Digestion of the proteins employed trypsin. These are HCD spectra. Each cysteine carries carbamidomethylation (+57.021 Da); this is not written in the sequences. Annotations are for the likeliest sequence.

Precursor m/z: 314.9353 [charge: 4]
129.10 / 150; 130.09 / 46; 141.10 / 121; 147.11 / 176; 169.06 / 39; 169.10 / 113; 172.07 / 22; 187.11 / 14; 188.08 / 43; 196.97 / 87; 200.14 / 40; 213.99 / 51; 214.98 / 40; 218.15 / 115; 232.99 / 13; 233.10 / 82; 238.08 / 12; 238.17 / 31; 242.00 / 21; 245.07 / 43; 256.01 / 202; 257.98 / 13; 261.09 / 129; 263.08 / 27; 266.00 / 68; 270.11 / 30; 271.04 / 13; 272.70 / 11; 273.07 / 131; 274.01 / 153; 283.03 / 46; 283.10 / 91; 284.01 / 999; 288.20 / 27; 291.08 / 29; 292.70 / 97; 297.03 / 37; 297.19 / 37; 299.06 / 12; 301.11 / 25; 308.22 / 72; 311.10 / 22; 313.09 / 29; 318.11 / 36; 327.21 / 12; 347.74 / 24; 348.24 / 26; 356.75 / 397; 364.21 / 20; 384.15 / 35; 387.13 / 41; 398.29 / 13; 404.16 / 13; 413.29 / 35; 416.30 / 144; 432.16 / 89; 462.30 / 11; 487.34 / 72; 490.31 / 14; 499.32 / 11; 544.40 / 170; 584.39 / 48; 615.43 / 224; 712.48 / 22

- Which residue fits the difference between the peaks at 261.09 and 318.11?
  Between the peaks lies a gap of 57.02, matching glycine (G), for which the residue mass is 57.02.

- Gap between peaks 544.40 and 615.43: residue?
  The spacing comes out at 71.03. That corresponds to alanine (A), residue mass 71.04.

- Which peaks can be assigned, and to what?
  147.11 (y1 +K), 416.30 (y3 +LR), 544.40 (y4 +K), 272.70 (y4++), 615.43 (y5 +A), 308.22 (y5++), 712.48 (y6 +P), 356.75 (y6++), 238.17 (y6+++), 413.29 (y7++ +L), 261.09 (b2 +ME), 318.11 (b3 +G), 432.16 (b4 +N), 129.10 (y1-H2O), 130.09 (y1-NH3), 398.29 (y3-H2O), 200.14 (y3-NH3++), 348.24 (y6-NH3++), 490.31 (y9-NH3++), 233.10 (a2), 404.16 (a4), 283.10 (internal-EGN-H2O), 297.19 (internal-PAK), 301.11 (internal-EGN)

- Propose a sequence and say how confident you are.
  MEGNLPAKLRK - 0.99

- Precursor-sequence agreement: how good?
  We calculate m/z 314.9340, so the error is +4.0 ppm.

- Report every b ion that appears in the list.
  b2, b3 and b4.

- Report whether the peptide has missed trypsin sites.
  The sequence shows 2: after K8 and R10.